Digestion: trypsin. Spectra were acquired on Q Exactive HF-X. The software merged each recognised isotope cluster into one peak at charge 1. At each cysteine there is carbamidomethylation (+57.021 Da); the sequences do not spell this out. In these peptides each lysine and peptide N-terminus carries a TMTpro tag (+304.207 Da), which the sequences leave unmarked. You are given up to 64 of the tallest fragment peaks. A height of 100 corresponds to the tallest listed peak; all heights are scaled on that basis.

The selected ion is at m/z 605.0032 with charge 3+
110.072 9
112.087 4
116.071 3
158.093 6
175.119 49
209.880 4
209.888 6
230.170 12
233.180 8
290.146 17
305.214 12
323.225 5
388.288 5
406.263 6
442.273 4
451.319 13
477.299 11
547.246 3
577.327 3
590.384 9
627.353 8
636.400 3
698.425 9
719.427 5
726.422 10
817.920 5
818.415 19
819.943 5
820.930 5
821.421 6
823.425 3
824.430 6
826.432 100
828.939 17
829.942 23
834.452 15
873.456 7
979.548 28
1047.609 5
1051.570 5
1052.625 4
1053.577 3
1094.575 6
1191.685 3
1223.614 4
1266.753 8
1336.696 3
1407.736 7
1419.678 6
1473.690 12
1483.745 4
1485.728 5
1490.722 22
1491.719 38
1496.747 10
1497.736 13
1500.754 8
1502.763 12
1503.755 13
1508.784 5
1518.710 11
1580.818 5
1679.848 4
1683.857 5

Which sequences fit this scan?
- TAIEDKQEDR (0.99)

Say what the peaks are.
y1 175.119
y2 290.146
y4 547.246
y5 979.548
y6 1094.575
y7 1223.614
y8 1336.696
y9 1407.736
b1 406.263
b2 477.299
b3 590.384
b4 719.427
b5 834.452
b6 1266.753
b9^2 819.943
y1-17 158.093
Imm-R-17 112.087
intact tag 305.214

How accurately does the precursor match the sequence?
We calculate m/z 605.0031, so the error is +0.2 ppm.

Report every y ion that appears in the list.
y1, y2, y4, y5, y6, y7, y8 and y9.